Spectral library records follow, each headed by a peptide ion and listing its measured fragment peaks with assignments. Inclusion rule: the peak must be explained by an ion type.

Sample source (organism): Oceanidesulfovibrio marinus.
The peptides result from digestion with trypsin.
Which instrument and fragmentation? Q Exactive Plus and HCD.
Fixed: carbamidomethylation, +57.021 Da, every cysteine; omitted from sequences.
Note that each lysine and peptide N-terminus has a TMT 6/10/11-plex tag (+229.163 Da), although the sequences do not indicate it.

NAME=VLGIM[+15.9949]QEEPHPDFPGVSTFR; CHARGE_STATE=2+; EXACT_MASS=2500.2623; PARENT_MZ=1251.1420
> 1995.961=3 [y18-CH4SO]
> 1825.846=3 [y16-CH4SO]
> 1614.758=2 [y14]
> 1591.797=8 [b12]
> 1527.800=9 [b12-CH4SO]
> 1485.706=3 [y13]
> 1379.720=8 [b10]
> 1356.669=23 [y12]
> 1315.723=7 [b10-CH4SO]
> 1219.140=100 [parent-CH4SO(2+)]
> 1145.608=12 [b8]
> 1122.558=21 [y10]
> 1081.609=11 [b8-CH4SO]
> 1016.569=4 [b7]
> 952.565=6 [b7-CH4SO]
> 910.478=48 [y8]
> 763.409=16 [y7]
> 695.468=4 [b5-CH4SO]
> 612.428=13 [b4]
> 584.432=7 [a4]
> 510.266=3 [y4]
> 499.343=9 [b3]
> 442.322=11 [b2]
> 329.238=16 [b1]
> 322.187=2 [y2]
> 301.243=7 [a1]
> 230.170=18 [tag ion]
> 175.119=8 [y1]
//
Confidence in the match: 99%

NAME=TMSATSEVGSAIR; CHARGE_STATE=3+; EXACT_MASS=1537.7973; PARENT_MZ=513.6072
> 937.450=19 [b7]
> 919.432=5 [b7-H2O]
> 818.437=10 [y8]
> 808.408=8 [b6]
> 790.393=11 [b6-H2O]
> 731.405=11 [y7]
> 703.364=9 [b5-H2O]
> 620.327=32 [b4]
> 602.362=42 [y6]
> 549.290=19 [b3]
> 531.279=10 [b3-H2O]
> 503.293=100 [y5]
> 485.287=5 [y5-H2O]
> 462.257=8 [b2]
> 446.272=13 [y4]
> 359.239=6 [y3]
> 331.216=5 [b1]
> 288.203=5 [y2]
> 271.176=5 [y2-NH3]
> 230.170=22 [tag ion]
> 175.119=26 [y1]
> 158.092=4 [y1-NH3]
> 102.055=18 [immonium E]
//
Confidence in the match: 99%

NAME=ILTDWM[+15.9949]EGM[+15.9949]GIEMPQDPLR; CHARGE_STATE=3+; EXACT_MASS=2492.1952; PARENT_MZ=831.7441
> 1191.594=12 [b8]
> 1155.584=14 [y10]
> 1134.570=13 [b7]
> 1005.528=19 [b6]
> 985.476=39 [y8]
> 858.494=45 [b5]
> 856.433=17 [y7]
> 725.393=100 [y6]
> 672.412=62 [b4]
> 557.386=9 [b3]
> 500.282=11 [y4]
> 456.337=16 [b2]
> 385.255=100 [y3]
> 363.200=21 [y6(2+)]
> 343.254=16 [b1]
> 341.144=14 [int PQD]
> 334.105=13 [int M[+15.9949]EG]
> 277.085=21 [int M[+15.9949]E]
> 230.170=38 [tag ion]
> 211.144=14 [int PL]
> 205.064=11 [int GM[+15.9949]]
> 183.149=22 [int PL-CO]
> 175.119=23 [y1]
> 171.113=9 [int GI]
> 159.092=27 [immonium W]
> 143.118=15 [int GI-CO]
//
Confidence in the match: 98%

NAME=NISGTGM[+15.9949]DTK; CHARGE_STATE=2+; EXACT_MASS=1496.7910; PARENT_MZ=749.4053
> 1090.595=1 [y9-CH4SO]
> 1041.509=1 [y8]
> 1021.481=2 [b8]
> 977.512=3 [y8-CH4SO]
> 957.483=5 [b8-CH4SO]
> 890.482=2 [y7-CH4SO]
> 740.391=3 [parent-H2O(2+)]
> 717.405=100 [parent-CH4SO(2+)]
> 702.398=1 [b5]
> 592.350=1 [y3]
> 544.333=3 [b3]
> 477.324=15 [y2]
> 457.298=6 [b2]
> 429.303=4 [a2]
> 376.276=4 [y1]
> 344.213=7 [b1]
> 316.218=3 [a1]
> 230.170=11 [tag ion]
//
Confidence in the match: 99%

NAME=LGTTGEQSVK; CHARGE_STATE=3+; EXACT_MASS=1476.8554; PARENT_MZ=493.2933
> 985.513=6 [b8-H2O]
> 916.495=4 [b7]
> 788.435=30 [b6]
> 760.439=11 [a6]
> 690.434=7 [y4]
> 673.407=11 [y4-NH3]
> 672.424=3 [y4-H2O]
> 659.392=35 [b5]
> 641.380=3 [b5-H2O]
> 602.370=26 [b4]
> 584.359=6 [b4-H2O]
> 574.374=5 [a4]
> 562.375=51 [y3]
> 544.365=3 [y3-H2O]
> 501.322=17 [b3]
> 483.313=4 [b3-H2O]
> 475.343=38 [y2]
> 473.329=3 [a3]
> 400.275=5 [b2]
> 376.275=100 [y1]
> 343.254=6 [b1]
> 336.715=14 [y4-H2O(2+)]
> 315.259=2 [a1]
> 315.130=2 [int GEQ]
> 297.119=2 [int GEQ-H2O]
> 288.119=2 [int TGE]
> 238.176=2 [y2(2+)]
> 230.170=15 [tag ion]
> 216.098=3 [int QS]
> 198.087=9 [int QS-H2O]
> 187.071=26 [int GE]
> 159.076=7 [int GT]
> 141.066=2 [int GT-H2O]
> 102.055=24 [immonium E]
> 101.071=14 [immonium Q]
//
Confidence in the match: 99%